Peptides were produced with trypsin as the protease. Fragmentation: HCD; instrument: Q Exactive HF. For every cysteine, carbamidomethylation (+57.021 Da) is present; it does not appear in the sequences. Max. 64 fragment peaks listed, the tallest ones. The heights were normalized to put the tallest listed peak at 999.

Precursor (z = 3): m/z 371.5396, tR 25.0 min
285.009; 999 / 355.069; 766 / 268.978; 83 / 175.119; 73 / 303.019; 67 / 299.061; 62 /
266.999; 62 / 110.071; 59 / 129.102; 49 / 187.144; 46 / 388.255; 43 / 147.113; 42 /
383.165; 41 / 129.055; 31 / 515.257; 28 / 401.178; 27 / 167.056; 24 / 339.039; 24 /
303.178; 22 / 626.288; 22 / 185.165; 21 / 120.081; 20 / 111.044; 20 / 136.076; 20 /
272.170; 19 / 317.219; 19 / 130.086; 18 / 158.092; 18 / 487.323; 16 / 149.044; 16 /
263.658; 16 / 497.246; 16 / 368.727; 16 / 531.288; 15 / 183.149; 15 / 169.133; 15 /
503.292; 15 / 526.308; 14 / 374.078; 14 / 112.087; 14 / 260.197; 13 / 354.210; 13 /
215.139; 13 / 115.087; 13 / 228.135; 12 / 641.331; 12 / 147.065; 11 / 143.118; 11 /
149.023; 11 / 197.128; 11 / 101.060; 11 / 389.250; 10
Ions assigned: 147.113 y1 +K, 260.197 y2 +L, 317.219 y3 +G, 388.255 y4 +A, 487.323 y5 +V, 401.178 b3 +ERD, 626.288 b5 +PQ, 129.102 y1-H2O, 130.086 y1-NH3, 383.165 b3-H2O, 112.087 imm(R-NH3)
First choice: ERDPQVAGLK
P(correct): 90%
Other possibilities: none close
Modifications: none | Error: -1.4 ppm | Matched intensity: 10% | Backbone bonds with an ion: 6 of 9 | Observed mass: 1111.597 Da